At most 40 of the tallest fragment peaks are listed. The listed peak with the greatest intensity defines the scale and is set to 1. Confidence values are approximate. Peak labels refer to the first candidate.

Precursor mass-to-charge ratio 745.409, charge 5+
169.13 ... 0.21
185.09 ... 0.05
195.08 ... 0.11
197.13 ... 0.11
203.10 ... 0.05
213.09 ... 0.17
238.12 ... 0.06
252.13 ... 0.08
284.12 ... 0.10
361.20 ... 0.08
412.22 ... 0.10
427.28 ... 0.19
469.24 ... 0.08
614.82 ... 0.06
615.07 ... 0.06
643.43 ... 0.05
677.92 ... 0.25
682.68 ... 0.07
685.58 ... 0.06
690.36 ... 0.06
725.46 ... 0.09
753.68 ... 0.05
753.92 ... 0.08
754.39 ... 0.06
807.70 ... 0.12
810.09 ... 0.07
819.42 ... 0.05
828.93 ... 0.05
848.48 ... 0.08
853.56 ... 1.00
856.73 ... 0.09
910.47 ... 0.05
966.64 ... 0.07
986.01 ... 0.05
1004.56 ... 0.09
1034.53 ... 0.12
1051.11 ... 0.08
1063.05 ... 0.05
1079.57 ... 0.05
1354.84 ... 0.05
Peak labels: y5 (643.43), y7 +PI (853.56), y7^2+ (427.28), y8 +I (966.64), y12 (1354.84), y12^2+ (677.92), y20^2+ (1051.11), b2-H2O (213.09), b3-H2O (284.12), a2 (203.10), internal PV-CO (169.13), internal PV (197.13), internal PGP (252.13), internal PVSQ (412.22), internal PENK (469.24)
Candidates, best first:
1. ETAPVSQPENKPESKPGPVGPELPPGHIPIQVIRK: 60%

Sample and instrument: Derived from Homo sapiens. Conditions of this sample: clinical group: histologically normal; time: fetal; material: heart; extract: basic reversed-phase peptide fractionation; method: basic reversed-phase fractionation, LTQ Orbitrap Elite; fraction: 12. Peptides were produced with trypsin as the protease. Fragmentation technique: HCD.